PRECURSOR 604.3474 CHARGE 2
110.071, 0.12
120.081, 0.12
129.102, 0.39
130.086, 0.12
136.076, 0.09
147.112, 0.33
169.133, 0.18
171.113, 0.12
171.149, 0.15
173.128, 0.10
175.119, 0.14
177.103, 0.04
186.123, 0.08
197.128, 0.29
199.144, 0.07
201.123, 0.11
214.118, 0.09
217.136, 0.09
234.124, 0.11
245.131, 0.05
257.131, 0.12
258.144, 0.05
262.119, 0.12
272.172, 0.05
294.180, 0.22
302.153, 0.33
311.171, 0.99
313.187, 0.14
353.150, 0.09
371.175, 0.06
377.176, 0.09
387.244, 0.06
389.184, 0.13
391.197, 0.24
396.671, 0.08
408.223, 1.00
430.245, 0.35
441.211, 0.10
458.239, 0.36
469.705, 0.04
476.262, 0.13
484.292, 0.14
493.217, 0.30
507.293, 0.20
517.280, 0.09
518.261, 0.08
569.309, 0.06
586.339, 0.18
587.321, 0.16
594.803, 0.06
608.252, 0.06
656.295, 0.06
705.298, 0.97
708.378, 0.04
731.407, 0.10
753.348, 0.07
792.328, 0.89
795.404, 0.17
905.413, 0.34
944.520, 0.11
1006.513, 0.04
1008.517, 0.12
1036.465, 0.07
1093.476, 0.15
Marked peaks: 175.119 y(1) | 272.172 y(2) | 458.239 y(4) | 708.378 y(6) | 795.404 y(7) | 476.262 y(9) 2+ | 441.211 y(4)-NH3 | 110.071 immonium H
Sequence: KKGVSIHEGPR 90%
Modified residues: none; Molecular formula: C52H90N18O15; Cleavages seen: 6 of 10; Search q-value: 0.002; Protein: Ankyrin repeat and SAM domain-containing protein 3 (ANKS3, Q6ZW76); Protein positions: 260-270; Species: Homo sapiens
Likely interfering peptide: LGMLSPDGTC[+57.0215]R (2+, m/z 603.78): 171.113 b(2) | 302.153 b(3) | 493.217 y(4) | 705.298 y(6) | 792.328 y(7) | 905.413 y(8) | 1093.476 y(10)

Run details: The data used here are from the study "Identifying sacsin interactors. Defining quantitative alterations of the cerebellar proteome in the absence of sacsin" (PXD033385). The study's record names Homo sapiens and Mus musculus. Mouse cerebellum lysed in 8 M urea, in-solution trypsin digestion, label-free nLC-ESI-MS/MS on Orbitrap Exploris 480; sacsin immunoprecipitation eluates from differentiated SH-SY5Y cells analysed on Q Exactive HF. Proteins were proteolysed with trypsin. Peptides were fragmented with HCD.